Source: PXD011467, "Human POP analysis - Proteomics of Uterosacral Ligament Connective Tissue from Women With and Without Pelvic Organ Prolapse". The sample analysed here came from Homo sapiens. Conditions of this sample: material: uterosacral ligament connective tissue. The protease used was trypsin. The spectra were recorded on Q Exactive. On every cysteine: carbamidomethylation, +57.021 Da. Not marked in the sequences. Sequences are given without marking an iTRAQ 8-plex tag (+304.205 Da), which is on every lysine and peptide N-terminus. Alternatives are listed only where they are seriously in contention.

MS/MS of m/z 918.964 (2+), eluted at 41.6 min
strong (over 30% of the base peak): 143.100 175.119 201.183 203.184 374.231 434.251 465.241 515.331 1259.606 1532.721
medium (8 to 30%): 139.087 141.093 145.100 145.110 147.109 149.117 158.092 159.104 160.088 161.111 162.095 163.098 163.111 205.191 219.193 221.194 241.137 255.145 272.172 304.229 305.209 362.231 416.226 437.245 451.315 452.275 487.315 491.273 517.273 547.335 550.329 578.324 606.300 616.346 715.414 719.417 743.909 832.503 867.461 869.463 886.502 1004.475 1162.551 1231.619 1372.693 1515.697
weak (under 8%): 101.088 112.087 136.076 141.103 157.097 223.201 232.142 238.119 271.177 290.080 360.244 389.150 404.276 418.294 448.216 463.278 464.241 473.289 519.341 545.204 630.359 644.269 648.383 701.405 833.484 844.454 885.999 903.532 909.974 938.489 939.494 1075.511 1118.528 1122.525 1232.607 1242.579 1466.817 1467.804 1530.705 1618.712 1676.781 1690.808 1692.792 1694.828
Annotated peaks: 175.119: y1 +R; 272.172: y2 +P; 416.226: y4 +GS; 517.273: y5 +T; 616.346: y6 +V; 715.414: y7 +V; 844.454: y8 +E; 1004.475: y9 +C; 1075.511: y10 +A; 1162.551: y11 +S; 1259.606: y12 +P; 1372.693: y13 +L; 465.241: b1 +C; 578.324: b2 +L; 1122.525: b7; 158.092: y1-NH3; 255.145: y2-NH3; 1242.579: y12-NH3; 437.245: a1; 550.329: a2; 909.974: prec-H2O++; 389.150: CEV internal; 545.204: PSACE internal; 644.269: PSACEV internal; 112.087: imm(R-NH3)
Best candidate: CLPSACEVVTGSPR
P(correct): 0.99
Mods: only the fixed ones
Calculated mass: 1835.9177 Da
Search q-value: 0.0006
From protein: von Willebrand factor (VWF, P04275)
Location: 2494-2507
Taxon: Homo sapiens
Measured neutral mass: 1835.913 Da
Residues the ladder does not order: G11-S12